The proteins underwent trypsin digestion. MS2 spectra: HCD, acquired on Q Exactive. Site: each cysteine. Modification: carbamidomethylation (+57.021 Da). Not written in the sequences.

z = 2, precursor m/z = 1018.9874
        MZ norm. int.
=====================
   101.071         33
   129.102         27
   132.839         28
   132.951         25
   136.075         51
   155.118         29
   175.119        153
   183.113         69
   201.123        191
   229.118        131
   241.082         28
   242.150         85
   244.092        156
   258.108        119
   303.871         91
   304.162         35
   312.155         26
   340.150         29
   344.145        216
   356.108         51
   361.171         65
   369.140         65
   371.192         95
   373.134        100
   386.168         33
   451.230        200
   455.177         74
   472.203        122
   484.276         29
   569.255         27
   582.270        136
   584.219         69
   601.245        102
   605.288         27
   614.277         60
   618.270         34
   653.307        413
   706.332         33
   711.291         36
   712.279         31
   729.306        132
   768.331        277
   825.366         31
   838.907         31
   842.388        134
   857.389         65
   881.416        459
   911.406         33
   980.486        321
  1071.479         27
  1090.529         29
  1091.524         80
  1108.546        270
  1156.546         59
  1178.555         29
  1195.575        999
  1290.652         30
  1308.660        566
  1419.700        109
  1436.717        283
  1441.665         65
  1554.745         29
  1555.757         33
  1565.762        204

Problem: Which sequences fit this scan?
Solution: N[Deamidated]LDQEQLSQVLDAMFER 98%

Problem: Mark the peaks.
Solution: 101.07 imm. Q, 175.12 y1, 201.12 a2, 229.12 b2, 242.15 int(QL), 244.09 int(DQ), 258.11 int(QE), 304.16 y2, 344.15 b3, 371.19 int(EQL), 373.13 int(DQE), 386.17 int(QEQ), 451.23 y3, 455.18 b4-17, 472.20 b4, 582.27 y4, 584.22 b5-17, 601.25 b5, 653.31 y5, 711.29 b6-18, 712.28 b6-17, 729.31 b6, 768.33 y6, 825.37 b7-17, 838.91 y14-17^2, 842.39 b7, 881.42 y7, 911.41 b8-18, 980.49 y8, 1090.53 y9-18, 1091.52 y9-17, 1108.55 y9, 1156.55 b10, 1178.56 y10-17, 1195.58 y10, 1290.65 y11-18, 1308.66 y11, 1419.70 y12-17, 1436.72 y12, 1565.76 y13

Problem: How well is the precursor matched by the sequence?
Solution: Expected m/z 1018.9833; deviation +4.0 ppm.

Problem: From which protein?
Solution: cAMP-dependent protein kinase type II-alpha regulatory subunit (PRKAR2A, P13861), residues 142 to 158.

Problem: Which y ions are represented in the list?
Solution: y1, y2, y3, y4, y5, y6, y7, y8, y9, y10, y11, y12 and y13.